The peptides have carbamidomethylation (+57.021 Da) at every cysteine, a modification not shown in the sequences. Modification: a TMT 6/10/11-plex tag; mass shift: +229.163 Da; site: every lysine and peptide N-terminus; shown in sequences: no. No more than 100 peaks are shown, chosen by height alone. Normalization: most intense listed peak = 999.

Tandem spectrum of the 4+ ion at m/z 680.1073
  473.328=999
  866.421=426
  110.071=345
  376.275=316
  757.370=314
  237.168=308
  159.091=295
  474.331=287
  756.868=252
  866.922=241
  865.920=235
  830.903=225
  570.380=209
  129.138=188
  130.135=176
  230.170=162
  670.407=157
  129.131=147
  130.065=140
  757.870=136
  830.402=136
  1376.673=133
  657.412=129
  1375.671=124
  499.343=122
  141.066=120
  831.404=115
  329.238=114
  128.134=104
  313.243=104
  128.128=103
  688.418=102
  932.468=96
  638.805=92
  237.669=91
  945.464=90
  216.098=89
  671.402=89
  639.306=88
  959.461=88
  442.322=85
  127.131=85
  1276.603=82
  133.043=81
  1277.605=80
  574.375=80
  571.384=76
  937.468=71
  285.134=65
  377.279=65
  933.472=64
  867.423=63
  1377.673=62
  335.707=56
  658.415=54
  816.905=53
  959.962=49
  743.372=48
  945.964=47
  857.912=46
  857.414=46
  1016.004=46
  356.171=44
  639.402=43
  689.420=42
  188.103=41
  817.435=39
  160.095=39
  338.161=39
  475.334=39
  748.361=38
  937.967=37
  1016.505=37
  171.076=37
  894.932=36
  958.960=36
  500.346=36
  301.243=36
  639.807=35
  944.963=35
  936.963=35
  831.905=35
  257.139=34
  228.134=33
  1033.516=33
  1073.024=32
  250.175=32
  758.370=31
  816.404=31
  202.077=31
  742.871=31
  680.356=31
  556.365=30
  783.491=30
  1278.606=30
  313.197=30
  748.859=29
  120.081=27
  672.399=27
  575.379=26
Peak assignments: 473.328 y2, 866.421 b14++ isotope, 110.071 H immonium, 376.275 y1, 757.370 b12++ isotope, 237.168 y2++, 159.091 W immonium, 474.331 y2 isotope, 756.868 b12++, 866.922 b14++ 2nd isotope, 865.920 b14++, 830.903 b13++ isotope, 570.380 b4, 129.138 tag reporter, 130.135 tag reporter, 230.170 cleaved tag, 670.407 y4-H2O, 129.131 tag reporter, 757.870 b12++ 2nd isotope, 830.402 b13++, 1376.673 b11 isotope, 657.412 b5, 1375.671 b11, 499.343 b3, 831.404 b13++ 2nd isotope, 329.238 b1, 128.134 tag reporter, 128.128 tag reporter, 688.418 y4, 932.468 b7, 237.669 y2++ isotope, 216.098 int. TN, 442.322 b2, 127.131 tag reporter, 1276.603 b10, 133.043 C(cam) immonium, 1277.605 b10 isotope, 574.375 y3, 571.384 b4 isotope, 285.134 int. HF, 377.279 y1 isotope, 933.472 b7 isotope, 867.423 b14++ 3rd isotope, 1377.673 b11 2nd isotope, 335.707 y4-H2O++, 658.415 b5 isotope, 857.912 b14-NH3++ isotope, 857.414 b14-NH3++, 356.171 int. HFA, 639.402 b5-H2O, 689.420 y4 isotope, 188.103 int. TN-CO, 817.435 b6, 160.095 W immonium isotope, 475.334 y2 2nd isotope, 748.361 b12-NH3++, 958.960 b15++, 500.346 b3 isotope, 301.243 a1, 831.905 b13++ 3rd isotope, 257.139 int. HF-CO, 228.134 int. LN, 1033.516 b8, 758.370 b12++ 3rd isotope, 556.365 y3-H2O, 783.491 y5-H2O, 1278.606 b10 2nd isotope, 748.859 b12-NH3++ isotope, 120.081 F immonium, 575.379 y3 isotope
Possible identities:
1. VIGASCDTNEVHFAWLNTPK | 0.99
Formula: C116[13C]8H191N29[15N]2O35S
Matched intensity: 84%
Observed mass: 2716.400 Da

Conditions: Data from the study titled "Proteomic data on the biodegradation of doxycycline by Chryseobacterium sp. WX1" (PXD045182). Biological source: Chryseobacterium sp. P567. Recorded for this sample: strain: WX1; material: cells; time: 24 h; medium: doxycycline degradation medium. The protease used was trypsin. Fragmentation by HCD; spectra measured on Orbitrap Exploris 480.